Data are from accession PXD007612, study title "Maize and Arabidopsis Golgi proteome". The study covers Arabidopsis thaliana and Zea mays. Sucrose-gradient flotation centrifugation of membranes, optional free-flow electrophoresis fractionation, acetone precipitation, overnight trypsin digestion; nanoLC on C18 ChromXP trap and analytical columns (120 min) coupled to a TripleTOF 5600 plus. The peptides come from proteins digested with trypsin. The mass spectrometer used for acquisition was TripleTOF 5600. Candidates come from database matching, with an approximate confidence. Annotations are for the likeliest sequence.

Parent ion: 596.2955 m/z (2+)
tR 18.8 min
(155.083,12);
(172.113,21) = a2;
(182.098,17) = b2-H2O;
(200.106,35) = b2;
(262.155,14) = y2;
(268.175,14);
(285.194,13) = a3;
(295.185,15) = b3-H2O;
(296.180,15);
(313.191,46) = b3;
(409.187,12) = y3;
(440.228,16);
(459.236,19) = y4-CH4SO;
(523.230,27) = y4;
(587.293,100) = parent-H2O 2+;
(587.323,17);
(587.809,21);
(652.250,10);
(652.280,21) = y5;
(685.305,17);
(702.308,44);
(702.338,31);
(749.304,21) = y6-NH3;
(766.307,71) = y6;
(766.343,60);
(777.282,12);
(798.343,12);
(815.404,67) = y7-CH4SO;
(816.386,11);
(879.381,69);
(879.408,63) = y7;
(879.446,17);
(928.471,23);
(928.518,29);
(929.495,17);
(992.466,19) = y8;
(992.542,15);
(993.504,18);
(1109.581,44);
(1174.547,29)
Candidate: QAILNENM(ox)SR
How sure: 0.99
Mods: oxidation on M8 | Calculated monoisotopic mass: 1190.5714 Da | Bonds covered: 7 of 9 | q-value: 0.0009 | Order not fixed by the main ion series: Q1-A2, S9-R10